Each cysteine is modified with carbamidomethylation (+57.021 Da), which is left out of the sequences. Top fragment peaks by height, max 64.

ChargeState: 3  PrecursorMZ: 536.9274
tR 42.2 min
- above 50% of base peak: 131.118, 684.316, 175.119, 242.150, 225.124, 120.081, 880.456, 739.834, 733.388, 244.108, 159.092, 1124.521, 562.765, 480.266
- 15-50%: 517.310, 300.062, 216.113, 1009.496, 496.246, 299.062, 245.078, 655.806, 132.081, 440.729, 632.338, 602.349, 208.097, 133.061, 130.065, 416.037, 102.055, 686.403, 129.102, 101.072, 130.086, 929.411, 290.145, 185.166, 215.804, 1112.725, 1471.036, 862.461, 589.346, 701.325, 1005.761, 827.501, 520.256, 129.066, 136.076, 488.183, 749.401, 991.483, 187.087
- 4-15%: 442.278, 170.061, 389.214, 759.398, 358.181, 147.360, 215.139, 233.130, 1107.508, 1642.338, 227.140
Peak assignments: 684.316 [y11^2]; 175.119 [y1]; 242.150 [b2]; 225.124 [b2-NH3]; 120.081 [immonium F]; 880.456 [y7]; 739.834 [y12-NH3^2]; 733.388 [y6]; 244.108 [int(GW)]; 159.092 [immonium W]; 1124.521 [y9]; 562.765 [y9^2]; 517.310 [y4]; 216.113 [int(GW-CO)]; 1009.496 [y8]; 496.246 [y8-H2O^2]; 245.078 [int(DE)]; 655.806 [y10^2]; 440.729 [y7^2]; 632.338 [y5]; 102.055 [immonium E]; 101.072 [immonium Q]; 290.145 [y2]; 991.483 [y8-H2O]; 389.214 [y3]; 1107.508 [y9-NH3]
Proposed sequence: LQGWDEFTDKVDR - confident
Calculated mass: 1607.7580 Da | Precursor mass error: +1.5 ppm | Matched intensity: 56% | Bonds covered: 11 of 12 | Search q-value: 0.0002 | Protein: S-adenosylmethionine-dependent methyltransferase UmaA (umaA, Q6MX39) | Location: 119-131 | Protein's organism: Mycobacterium tuberculosis | Neutral mass: 1607.760 Da | Residues the ladder does not order: L1-Q2

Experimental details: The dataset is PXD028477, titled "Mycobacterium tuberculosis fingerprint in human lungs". Species in the dataset: Homo sapiens and Mycobacterium tuberculosis H37Rv. Sample details: material: exhaled breath condensate; extract: total protein, trypsin digest. The sample was digested using trypsin. Instrument = Q Exactive HF-X.